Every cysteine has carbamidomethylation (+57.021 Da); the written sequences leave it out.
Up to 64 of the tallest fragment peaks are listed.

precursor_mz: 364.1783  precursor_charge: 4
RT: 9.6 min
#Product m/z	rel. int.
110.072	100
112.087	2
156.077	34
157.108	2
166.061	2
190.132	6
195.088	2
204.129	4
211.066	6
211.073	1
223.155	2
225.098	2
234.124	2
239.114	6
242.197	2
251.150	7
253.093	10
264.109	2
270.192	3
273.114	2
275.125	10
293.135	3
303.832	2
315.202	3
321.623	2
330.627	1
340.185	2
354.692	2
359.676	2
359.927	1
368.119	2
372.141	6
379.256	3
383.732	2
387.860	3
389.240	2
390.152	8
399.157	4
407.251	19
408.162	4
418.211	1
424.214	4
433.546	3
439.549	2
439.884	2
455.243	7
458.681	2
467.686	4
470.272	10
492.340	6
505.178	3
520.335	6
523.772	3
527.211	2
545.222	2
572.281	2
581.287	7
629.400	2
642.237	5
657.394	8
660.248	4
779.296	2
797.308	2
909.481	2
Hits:
  RIHIHHDHDHH (99%)
Theoretical neutral mass: 1452.6872 Da
Share of listed intensity explained: 84%
Backbone bonds with an ion: 9 of 10
Protein match: Zinc transporter ZIP6 (SLC39A6, Q13433)
Order not fixed by the main ion series: R1-I2
Identified fragments: 156.077: y1 +H | 293.135: y2 +H | 408.162: y3 +D | 545.222: y4 +H | 273.114: y4++ | 660.248: y5 +D | 330.627: y5++ | 797.308: y6 +H | 399.157: y6++ | 467.686: y7++ +H | 270.192: b2 +RI | 407.251: b3 +H | 204.129: b3++ | 520.335: b4 +I | 657.394: b5 +H | 909.481: b7 +HD | 455.243: b7++ | 303.832: b7+++ | 523.772: b8++ +H | 581.287: b9++ +D | 387.860: b9+++ | 433.546: b10+++ +H | 275.125: y2-H2O | 390.152: y3-H2O | 527.211: y4-H2O | 264.109: y4-H2O++ | 642.237: y5-H2O | 321.623: y5-H2O++ | 779.296: y6-H2O | 458.681: y7-H2O++ | 389.240: b3-H2O | 572.281: b9-H2O++ | 242.197: a2 | 379.256: a3 | 492.340: a4 | 629.400: a5 | 359.676: parent-H2O++++ | 223.155: int(IH-CO) | 225.098: int(HD-CO) | 251.150: int(IH) | 253.093: int(HD) | 368.119: int(DHD) | 505.178: int(HDHD) | 110.072: immonium H | 112.087: immonium R-NH3 | 359.927: parent-H2O++++ M+1

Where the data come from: Material from Homo sapiens was analysed. Recorded for this sample: strain: U2OS; material: cells; extract: SUMO-modified peptides enriched; method: Q Exactive HF, fractionated; fraction: fraction 1. For these spectra the fragmentation method was HCD.